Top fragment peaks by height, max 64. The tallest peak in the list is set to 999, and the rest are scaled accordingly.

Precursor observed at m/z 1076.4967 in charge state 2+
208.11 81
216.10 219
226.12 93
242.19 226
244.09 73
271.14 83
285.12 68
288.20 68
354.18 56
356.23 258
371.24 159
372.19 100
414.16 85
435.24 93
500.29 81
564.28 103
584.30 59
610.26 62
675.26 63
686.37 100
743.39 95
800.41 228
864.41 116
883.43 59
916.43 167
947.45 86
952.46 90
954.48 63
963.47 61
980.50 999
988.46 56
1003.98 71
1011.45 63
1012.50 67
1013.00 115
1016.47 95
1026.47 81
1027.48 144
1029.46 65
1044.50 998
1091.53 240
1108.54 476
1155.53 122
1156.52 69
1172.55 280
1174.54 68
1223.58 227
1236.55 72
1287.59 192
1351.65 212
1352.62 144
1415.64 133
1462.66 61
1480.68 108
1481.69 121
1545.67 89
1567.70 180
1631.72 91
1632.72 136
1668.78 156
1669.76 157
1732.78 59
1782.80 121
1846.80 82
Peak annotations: 242.19: b2 | 288.20: y2 | 356.23: b3 | 371.24: y3-CH4SO | 435.24: y3 | 564.28: y4 | 610.26: y10-NH3²⁺ | 686.37: y5-CH4SO | 743.39: y6-CH4SO | 864.41: y7 | 916.43: b8 | 947.45: y8-CH4SO | 1026.47: b9-H2O | 1027.48: b9-NH3 | 1044.50: b9 | 1172.55: y10-CH4SO | 1236.55: y10 | 1415.64: y12-CH4SO | 1631.72: y14-CH4SO | 1632.72: y14-CH4SO M+1 | 1846.80: y16-CH4SO
Match: LKNTSEQDQPM(+15.99)GGWEM(+15.99)IR (confidence 99%)
Elemental formula: C89H142N26O32S2
Backbone bonds with an ion: 8 of 17
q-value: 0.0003
Source protein: Lamin-B1 (LMNB1, P20700)
Location: 456-473
Protein's organism: Homo sapiens
Precursor neutral mass: 2150.979 Da
Order taken from the database: L1-K2, T4-D8, P10-M11, G12-W14, I17-R18

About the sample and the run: Organism of origin: Homo sapiens. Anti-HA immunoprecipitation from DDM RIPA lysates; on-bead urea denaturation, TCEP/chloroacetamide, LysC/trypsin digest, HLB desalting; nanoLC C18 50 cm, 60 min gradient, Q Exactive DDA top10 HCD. Conditions of this sample: material: cells (anti-HA immunoprecipitate); genotype: empty vector; treatment: GFP control; medium: DMEM high glucose with 10% FBS; extract: anti-HA pull-down, on-bead tryptic digest. Protein digestion was performed with trypsin. Peptides were fragmented with HCD and the spectra were recorded on Q Exactive.